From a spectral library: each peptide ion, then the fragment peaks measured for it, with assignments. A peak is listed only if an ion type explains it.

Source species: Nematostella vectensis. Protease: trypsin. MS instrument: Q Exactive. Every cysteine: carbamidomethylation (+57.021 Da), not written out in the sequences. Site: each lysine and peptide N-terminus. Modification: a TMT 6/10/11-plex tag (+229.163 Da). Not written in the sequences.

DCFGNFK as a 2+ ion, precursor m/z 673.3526
345.1958=100% b1+
230.1693=76% tag ion
1001.5035=48% y6+
376.2743=20% y1+
694.4061=12% y4+
523.3424=11% y2+
823.3567=10% b5+
841.4730=9% y5+
505.2259=8% b2+
984.4778=6% y6-NH3+
664.8364=5% p-NH3++
120.0805=5% immonium F
637.3842=4% y3+
624.2992=4% a3+
942.4333=4% a6+
970.4246=4% b6+
652.2945=3% b3+
709.3138=3% b4+
Match probability: 0.99

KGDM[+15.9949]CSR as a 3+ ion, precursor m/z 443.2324
759.4736=100% b3+
731.4789=60% a3+
175.1180=44% y1+
505.2168=44% y4-CH4SO+
230.1693=37% tag ion
559.4315=21% a1+
158.0918=20% y1-NH3+
1002.5422=20% b5-CH4SO+
112.0868=18% immonium R-NH3
842.5112=12% b4-CH4SO+
677.2642=12% y6-CH4SO+
262.1499=12% y2+
405.1532=10% y3-NH3+
587.4257=10% b1+
245.1236=8% y2-NH3+
453.7585=8% b4++
Match probability: 0.99

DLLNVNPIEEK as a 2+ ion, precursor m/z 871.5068
230.1694=100% tag ion
685.4053=83% b4+
376.2744=38% y1+
345.1960=33% b1+
898.5157=30% b6+
458.2791=25% b2+
958.5364=23% y6+
571.3648=19% b3+
505.3160=17% y2+
784.4752=16% b5+
634.3583=16% y3+
862.9936=15% p-NH3++
827.4719=13% y5-NH3+
657.4119=11% a4+
430.2849=8% a2+
1057.6025=8% y7+
756.4813=7% a5+
1171.6371=7% y8+
Match probability: 0.99

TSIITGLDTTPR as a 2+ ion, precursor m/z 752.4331
474.2655=100% y4+
230.1694=84% tag ion
255.1442=53% y2-NH3+
1030.5950=51% b8+
531.3322=43% b3+
644.4158=37% b4+
418.2484=35% b2+
331.2165=28% b1+
272.1708=28% y2+
1173.6437=26% y11+
175.1184=25% y1+
802.4839=23% b6+
743.4254=21% p-H2O++
973.5267=20% y9+
860.4435=20% y8+
745.4631=19% b5+
503.3374=18% a3+
303.2217=14% a1+
915.5687=13% b7+
784.4744=12% b6-H2O+
1086.6117=10% y10+
759.3962=9% y7+
158.0918=9% y1-NH3+
112.0868=8% immonium R-NH3
513.3216=7% b3-H2O+
Match probability: 0.99